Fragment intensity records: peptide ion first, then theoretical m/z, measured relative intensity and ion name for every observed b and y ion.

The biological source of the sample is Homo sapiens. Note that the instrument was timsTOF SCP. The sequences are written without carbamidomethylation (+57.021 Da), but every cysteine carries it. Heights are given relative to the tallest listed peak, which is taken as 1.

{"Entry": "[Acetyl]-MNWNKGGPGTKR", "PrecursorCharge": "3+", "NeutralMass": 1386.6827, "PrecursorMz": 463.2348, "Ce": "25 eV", "mz_values": [279.672, 288.101, 308.182, 336.693, 358.663, 400.741, 404.262, 457.762, 461.283, 474.181, 550.802, 558.336, 588.224, 607.823, 615.357, 672.379, 773.340, 800.474, 830.361, 914.517], "intensity_values": [0.493, 0.076, 0.214, 0.304, 0.290, 0.464, 0.323, 0.427, 0.478, 0.098, 0.395, 0.094, 0.221, 0.670, 0.384, 1.000, 0.174, 0.225, 0.275, 0.239], "ion": ["y5++", "b2+", "y6++", "y7++", "b5++", "y8++", "y3+", "y9++", "y4+", "b3+", "y10++", "y5+", "b4+", "y11++", "y6+", "y7+", "b6+", "y8+", "b7+", "y9+"]}

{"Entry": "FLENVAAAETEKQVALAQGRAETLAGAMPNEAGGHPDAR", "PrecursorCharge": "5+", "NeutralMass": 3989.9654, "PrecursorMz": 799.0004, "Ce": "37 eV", "mz_values": [246.156, 261.160, 326.662, 390.202, 390.691, 455.212, 458.236, 504.245, 560.760, 595.295, 603.314, 626.280, 652.316, 652.330, 674.351, 690.310, 709.338, 725.828, 780.375, 893.473, 909.417, 1023.460, 1120.513, 1306.688], "intensity_values": [0.165, 0.459, 0.714, 1.000, 0.617, 0.436, 0.940, 0.451, 0.684, 0.436, 0.353, 0.489, 0.331, 0.542, 0.248, 0.353, 0.669, 0.406, 0.421, 0.767, 0.331, 0.180, 0.271, 0.338], "ion": ["y2+", "b2+", "y6++", "b3+", "y8++", "y9++", "y4+", "b4+", "y11++", "y5+", "b5+", "y12++", "y6+", "b12++", "b6+", "y14++", "y7+", "y15++", "y8+", "b17++", "y9+", "y10+", "y11+", "b25++"]}

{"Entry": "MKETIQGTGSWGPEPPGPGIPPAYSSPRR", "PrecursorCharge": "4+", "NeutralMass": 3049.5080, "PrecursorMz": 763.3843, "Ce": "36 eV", "mz_values": [260.143, 301.672, 366.191, 467.249, 490.233, 515.775, 517.253, 572.317, 600.828, 602.337, 603.317, 610.292, 638.803, 649.354, 677.865, 726.391, 731.376, 765.400, 774.918, 788.397, 836.437, 839.439, 887.965, 916.476, 1030.543, 1033.498], "intensity_values": [0.262, 0.316, 0.039, 0.332, 0.316, 0.312, 0.199, 0.277, 0.250, 0.324, 0.375, 0.285, 0.281, 0.355, 0.172, 1.000, 0.207, 0.371, 0.406, 0.211, 0.238, 0.285, 0.238, 0.113, 0.324, 0.262], "ion": ["b2+", "y5++", "b6++", "y8++", "b4+", "y9++", "b10++", "y10++", "y11++", "y5+", "b5+", "b11++", "b12++", "y12++", "y13++", "y14++", "b6+", "y6+", "y15++", "b7+", "y7+", "y16++", "y17++", "y18++", "y9+", "b10+"]}

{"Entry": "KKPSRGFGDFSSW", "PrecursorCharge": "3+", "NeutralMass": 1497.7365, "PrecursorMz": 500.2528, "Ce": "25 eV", "mz_values": [257.197, 292.129, 379.161, 487.264, 560.799, 604.315, 647.831, 973.521, 1058.469], "intensity_values": [0.651, 1.000, 0.159, 0.318, 0.250, 0.833, 0.811, 0.144, 0.212], "ion": ["b2+", "y2+", "y3+", "b9++", "b10++", "b11++", "b12++", "b9+", "y9+"]}

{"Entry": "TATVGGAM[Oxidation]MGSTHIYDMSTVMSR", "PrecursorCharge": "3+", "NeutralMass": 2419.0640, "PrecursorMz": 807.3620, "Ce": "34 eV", "mz_values": [262.151, 274.140, 373.208, 393.191, 430.230, 492.260, 558.288, 593.308, 601.781, 609.766, 666.308, 670.310, 680.340, 705.324, 792.861, 805.353, 811.380, 836.364, 858.381, 926.407, 931.899, 967.417, 980.418, 995.928, 1024.439, 1073.973, 1089.470, 1124.497, 1202.554], "intensity_values": [0.078, 0.914, 0.164, 0.539, 0.711, 0.570, 0.406, 1.000, 0.797, 0.398, 0.570, 0.609, 0.562, 0.320, 0.484, 0.297, 0.414, 0.156, 0.719, 0.359, 0.344, 0.141, 0.344, 0.266, 0.484, 0.742, 0.094, 0.312, 0.078], "ion": ["y2+", "b3+", "b4+", "y3+", "b5+", "y4+", "b7+", "y5+", "y10++", "b13++", "b14++", "y11++", "y6+", "b8+", "y14++", "b16++", "y7+", "b9+", "y15++", "y8+", "y16++", "y17++", "b11+", "y18++", "y19++", "y20++", "y9+", "y21++", "y10+"]}

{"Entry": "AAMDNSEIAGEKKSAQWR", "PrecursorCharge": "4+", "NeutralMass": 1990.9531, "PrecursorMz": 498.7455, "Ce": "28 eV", "mz_values": [361.198, 388.214, 389.149, 452.262, 489.257, 503.192, 516.783, 545.294, 560.294, 580.812, 590.224, 637.354, 647.326, 701.875, 719.266, 745.392, 775.421, 802.413, 816.388, 859.926, 903.388, 960.965, 1032.558, 1089.580, 1160.617], "intensity_values": [0.503, 0.443, 0.251, 0.665, 0.467, 0.228, 0.347, 0.389, 0.539, 0.880, 0.461, 0.317, 1.000, 0.275, 0.126, 0.299, 0.551, 0.701, 0.443, 0.263, 0.317, 0.455, 0.204, 0.275, 0.054], "ion": ["y2+", "y6++", "b4+", "y7++", "y3+", "b5+", "y8++", "y9++", "y4+", "y10++", "b6+", "y11++", "y5+", "y12++", "b7+", "y13++", "y6+", "y14++", "b16++", "y15++", "b9+", "y17++", "y8+", "y9+", "y10+"]}

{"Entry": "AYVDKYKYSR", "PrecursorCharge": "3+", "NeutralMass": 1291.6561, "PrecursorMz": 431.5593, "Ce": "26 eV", "mz_values": [235.108, 262.151, 422.737, 425.214, 480.251, 529.785, 553.309, 611.317, 716.373, 844.468, 959.495], "intensity_values": [0.240, 0.260, 0.462, 0.525, 1.000, 0.487, 0.449, 0.646, 0.703, 0.063, 0.392], "ion": ["b2+", "y2+", "y6++", "y3+", "y7++", "y8++", "y4+", "y9++", "y5+", "y6+", "y7+"]}

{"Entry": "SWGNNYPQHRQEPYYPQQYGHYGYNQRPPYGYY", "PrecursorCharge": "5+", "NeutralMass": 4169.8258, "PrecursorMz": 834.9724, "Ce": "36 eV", "mz_values": [274.119, 331.140, 345.145, 445.183, 559.226, 579.272, 662.282, 684.813, 689.315, 722.289, 749.335, 759.335, 797.861, 879.393, 915.436, 947.401, 949.418, 960.924, 1013.448, 1077.477, 1126.003], "intensity_values": [0.710, 0.406, 0.898, 0.333, 0.725, 0.652, 0.652, 0.783, 0.797, 0.449, 1.000, 0.826, 0.913, 0.507, 0.826, 0.551, 0.130, 0.536, 0.884, 0.783, 0.594], "ion": ["b2+", "b3+", "y2+", "b4+", "b5+", "y9++", "y5+", "b11++", "y11++", "b6+", "b12++", "y6+", "b13++", "b14++", "y7+", "b8+", "y15++", "b15++", "y16++", "y17++", "y18++"]}

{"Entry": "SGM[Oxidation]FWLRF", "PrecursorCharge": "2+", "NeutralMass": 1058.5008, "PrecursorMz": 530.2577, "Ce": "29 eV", "mz_values": [292.096, 322.187, 435.271, 621.351, 768.419, 915.455, 972.476], "intensity_values": [0.867, 0.578, 0.070, 0.648, 1.000, 0.289, 0.070], "ion": ["b3+", "y2+", "y3+", "y4+", "y5+", "y6+", "y7+"]}

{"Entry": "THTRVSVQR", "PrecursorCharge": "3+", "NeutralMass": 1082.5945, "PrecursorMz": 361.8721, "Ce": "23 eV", "mz_values": [239.114, 248.635, 372.727, 402.246, 423.251, 489.278, 491.781, 588.346], "intensity_values": [0.250, 0.721, 0.779, 0.750, 0.548, 0.365, 0.394, 1.000], "ion": ["b2+", "b4++", "y6++", "y3+", "y7++", "y4+", "y8++", "y5+"]}